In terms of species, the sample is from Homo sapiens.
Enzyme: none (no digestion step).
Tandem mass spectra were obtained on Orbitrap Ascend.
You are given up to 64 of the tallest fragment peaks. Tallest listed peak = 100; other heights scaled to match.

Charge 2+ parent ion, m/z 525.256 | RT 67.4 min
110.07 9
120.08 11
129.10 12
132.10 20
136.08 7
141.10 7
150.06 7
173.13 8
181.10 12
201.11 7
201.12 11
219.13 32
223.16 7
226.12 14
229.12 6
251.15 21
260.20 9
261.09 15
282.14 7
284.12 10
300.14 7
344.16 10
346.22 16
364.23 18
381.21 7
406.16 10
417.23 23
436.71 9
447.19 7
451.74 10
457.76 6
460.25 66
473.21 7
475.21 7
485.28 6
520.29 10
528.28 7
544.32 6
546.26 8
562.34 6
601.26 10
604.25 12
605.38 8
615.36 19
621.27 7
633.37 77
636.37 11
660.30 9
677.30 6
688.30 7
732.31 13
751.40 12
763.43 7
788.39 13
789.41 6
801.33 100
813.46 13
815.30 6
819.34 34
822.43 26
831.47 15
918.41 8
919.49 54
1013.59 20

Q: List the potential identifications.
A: M[Oxidation]PVMEQSVL - 0.95

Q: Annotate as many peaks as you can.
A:
| m/z | ion |
|---|---|
| 801.33 | b7-H2O |
| 819.34 | b7 |
| 132.10 | y1 |
| 732.31 | b6 |
| 788.39 | y7-NH3 |
| 181.10 | b2-CH4SO |
| 604.25 | b5 |
| 344.16 | b3 |
| 918.41 | b8 |
| 475.21 | b4 |
Likely interfering peptide: MPADYVNKL, 2+, precursor 525.77. Ions: y2 260.20, b3 300.14, y5 636.37, b6 677.30, y6 751.40, y7 822.43, y8 919.49